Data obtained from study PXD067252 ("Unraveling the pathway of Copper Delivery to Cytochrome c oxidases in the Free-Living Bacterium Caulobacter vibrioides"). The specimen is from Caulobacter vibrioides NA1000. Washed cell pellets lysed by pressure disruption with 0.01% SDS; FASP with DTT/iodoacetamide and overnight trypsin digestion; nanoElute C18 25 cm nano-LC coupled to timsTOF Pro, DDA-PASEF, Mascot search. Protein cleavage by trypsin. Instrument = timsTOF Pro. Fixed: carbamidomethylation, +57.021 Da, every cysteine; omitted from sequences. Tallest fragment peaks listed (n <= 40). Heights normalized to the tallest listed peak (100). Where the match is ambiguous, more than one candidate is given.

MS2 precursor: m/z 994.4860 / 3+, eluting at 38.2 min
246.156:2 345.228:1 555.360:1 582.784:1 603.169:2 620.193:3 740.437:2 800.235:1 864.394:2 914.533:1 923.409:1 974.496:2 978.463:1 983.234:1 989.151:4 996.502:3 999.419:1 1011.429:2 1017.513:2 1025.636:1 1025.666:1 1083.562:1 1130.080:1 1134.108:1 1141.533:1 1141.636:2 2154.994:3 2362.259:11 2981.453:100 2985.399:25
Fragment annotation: y2 +AR 246.156; y3 +V 345.228; y5 +PI 555.360; y7 +GQ 740.437; y12 1141.636; y22++ 1083.562; y24 +PV 2362.259; b6 620.193; b22 2154.994; b6-NH3 603.169; b24-NH3++ 1141.533; p 2981.453
Hits:
#1 M[Oxidation]GDDGQPVFQSNHAGGILGGISSGQPIVAR, good
PTMs: oxidation on M1; Chemical formula: C126H201N39O43S; Monoisotopic mass: 2980.4461 Da; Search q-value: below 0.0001; Protein: Chorismate synthase (aroC, B8H3W7); Residues: 270-299; Organism: Caulobacter vibrioides